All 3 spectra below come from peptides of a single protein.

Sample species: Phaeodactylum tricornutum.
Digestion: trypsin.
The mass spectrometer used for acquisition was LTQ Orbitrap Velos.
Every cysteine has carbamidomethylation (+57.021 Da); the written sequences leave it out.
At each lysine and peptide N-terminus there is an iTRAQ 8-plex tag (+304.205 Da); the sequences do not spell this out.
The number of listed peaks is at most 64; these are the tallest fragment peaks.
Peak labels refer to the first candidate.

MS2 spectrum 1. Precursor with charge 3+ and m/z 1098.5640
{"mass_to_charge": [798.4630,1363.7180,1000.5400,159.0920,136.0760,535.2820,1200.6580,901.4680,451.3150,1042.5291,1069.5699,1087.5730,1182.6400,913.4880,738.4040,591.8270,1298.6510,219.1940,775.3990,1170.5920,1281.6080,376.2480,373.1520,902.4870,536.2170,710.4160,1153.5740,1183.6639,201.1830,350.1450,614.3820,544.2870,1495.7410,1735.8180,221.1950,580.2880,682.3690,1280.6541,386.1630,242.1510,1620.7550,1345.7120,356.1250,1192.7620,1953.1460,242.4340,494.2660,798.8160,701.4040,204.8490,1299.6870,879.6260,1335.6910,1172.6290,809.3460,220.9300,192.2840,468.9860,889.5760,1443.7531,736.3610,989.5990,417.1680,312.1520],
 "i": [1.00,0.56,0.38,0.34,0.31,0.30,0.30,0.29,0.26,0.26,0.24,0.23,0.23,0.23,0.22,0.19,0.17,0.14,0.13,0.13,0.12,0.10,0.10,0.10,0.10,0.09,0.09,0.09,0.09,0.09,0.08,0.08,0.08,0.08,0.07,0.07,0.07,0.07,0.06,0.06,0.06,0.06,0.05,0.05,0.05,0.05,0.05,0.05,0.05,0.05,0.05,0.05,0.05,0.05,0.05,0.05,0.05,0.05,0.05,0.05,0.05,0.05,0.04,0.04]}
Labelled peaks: Y immonium = 136.0760, W immonium = 159.0920, internal LQ = 242.1510, internal WAD = 373.1520, b1 = 376.2480, internal QQE = 386.1630, y1 = 451.3150, y2 = 614.3820, y3 = 701.4040, a4 = 710.4160, b4 = 738.4040, y4 = 798.4630, b5 = 901.4680, y5 = 913.4880, b6 = 1000.5400, y6 = 1042.5291, b7-H2O = 1069.5699, b7 = 1087.5730, y7-NH3 = 1153.5740, y7 = 1170.5920, b8-H2O = 1182.6400, b8 = 1200.6580, y8-H2O = 1280.6541, y8-NH3 = 1281.6080, y8 = 1298.6510, b9-H2O = 1345.7120, b9 = 1363.7180
Top candidate: ATNFYVSLYWADFLQQEDPSYK [firm]

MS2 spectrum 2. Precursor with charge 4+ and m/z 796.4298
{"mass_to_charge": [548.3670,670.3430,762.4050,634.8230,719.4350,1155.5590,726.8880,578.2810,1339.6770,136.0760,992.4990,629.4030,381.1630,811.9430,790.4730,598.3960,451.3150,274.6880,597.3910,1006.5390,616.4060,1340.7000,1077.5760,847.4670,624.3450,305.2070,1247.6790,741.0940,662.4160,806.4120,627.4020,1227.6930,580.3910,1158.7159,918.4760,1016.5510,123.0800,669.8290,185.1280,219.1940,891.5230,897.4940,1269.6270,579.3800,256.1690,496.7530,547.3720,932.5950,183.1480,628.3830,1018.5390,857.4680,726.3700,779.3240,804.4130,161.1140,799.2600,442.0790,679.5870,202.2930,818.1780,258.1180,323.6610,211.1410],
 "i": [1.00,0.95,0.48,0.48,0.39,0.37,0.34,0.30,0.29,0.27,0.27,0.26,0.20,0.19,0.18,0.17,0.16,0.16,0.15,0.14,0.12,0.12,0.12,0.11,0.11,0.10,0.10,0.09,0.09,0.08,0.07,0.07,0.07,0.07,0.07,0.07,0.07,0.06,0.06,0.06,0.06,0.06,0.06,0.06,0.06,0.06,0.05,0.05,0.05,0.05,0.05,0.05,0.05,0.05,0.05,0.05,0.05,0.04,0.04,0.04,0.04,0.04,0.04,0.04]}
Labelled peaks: Y immonium = 136.0760, y2^2 = 274.6880, y1 = 451.3150, y2 = 548.3670, y10^2 = 624.3450, y3 = 662.4160, y4 = 719.4350, y5 = 790.4730, y15-NH3^2 = 857.4680, y6 = 891.5230, b6 = 992.4990, y7 = 1006.5390, y8 = 1077.5760, b7 = 1155.5590, y10 = 1247.6790, b9 = 1339.6770
Top candidate: WDSLGEYLALAVALEGLADTAGNPK [firm]

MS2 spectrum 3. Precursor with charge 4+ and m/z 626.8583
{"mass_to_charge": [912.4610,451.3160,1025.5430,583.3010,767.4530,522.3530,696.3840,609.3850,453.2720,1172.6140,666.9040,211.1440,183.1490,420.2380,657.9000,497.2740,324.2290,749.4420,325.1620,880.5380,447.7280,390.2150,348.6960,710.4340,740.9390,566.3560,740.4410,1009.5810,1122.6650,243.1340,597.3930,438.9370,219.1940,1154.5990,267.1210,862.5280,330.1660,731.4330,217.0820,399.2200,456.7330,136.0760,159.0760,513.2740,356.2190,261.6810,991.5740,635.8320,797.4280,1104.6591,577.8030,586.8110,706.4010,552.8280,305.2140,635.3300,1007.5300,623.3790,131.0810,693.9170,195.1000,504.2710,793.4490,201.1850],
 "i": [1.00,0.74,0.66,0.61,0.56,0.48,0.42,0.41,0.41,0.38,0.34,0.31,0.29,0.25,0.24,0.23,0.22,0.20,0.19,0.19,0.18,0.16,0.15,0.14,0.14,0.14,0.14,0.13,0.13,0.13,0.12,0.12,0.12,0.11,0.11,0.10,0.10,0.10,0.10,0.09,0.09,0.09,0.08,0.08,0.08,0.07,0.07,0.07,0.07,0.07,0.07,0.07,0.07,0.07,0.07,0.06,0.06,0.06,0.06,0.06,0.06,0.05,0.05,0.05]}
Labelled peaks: internal GT-CO = 131.0810, Y immonium = 136.0760, internal GT = 159.0760, internal PI-CO = 183.1490, internal PI = 211.1440, internal TD = 217.0820, internal LE = 243.1340, y2^2 = 261.6810, tag ion = 305.2140, internal PIL = 324.2290, internal LTD = 330.1660, internal ILE = 356.2190, b1 = 420.2380, y1 = 451.3160, internal PILE = 453.2720, y2 = 522.3530, y8-H2O^2 = 552.8280, internal PILEL = 566.3560, b2 = 583.3010, y3 = 609.3850, internal PILELG = 623.3790, y10-H2O^2 = 657.9000, y10^2 = 666.9040, b3 = 696.3840, y4 = 710.4340, y11-H2O^2 = 731.4330, y11^2 = 740.4410, y11^2+i = 740.9390, y5-H2O = 749.4420, y5 = 767.4530, b4 = 797.4280, y6-H2O = 862.5280, y6 = 880.5380, b5 = 912.4610, y7-H2O = 991.5740, b6-H2O = 1007.5300, y7 = 1009.5810, b6 = 1025.5430, y8-H2O = 1104.6591, y8 = 1122.6650, b7-H2O = 1154.5990, b7 = 1172.6140
Top candidate: DYLTDLFPILELGTSAK [firm]

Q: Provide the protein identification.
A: Isocitrate dehydrogenase (NADP(+)) (PHATRDRAFT_45017, B7FVA8).

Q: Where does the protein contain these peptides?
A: DYLTDLFPILELGTSAK (620-636), WDSLGEYLALAVALEGLADTAGNPK (673-697), ATNFYVSLYWADFLQQEDPSYK (730-751).

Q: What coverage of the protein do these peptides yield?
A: 64 out of 811 residues (8%).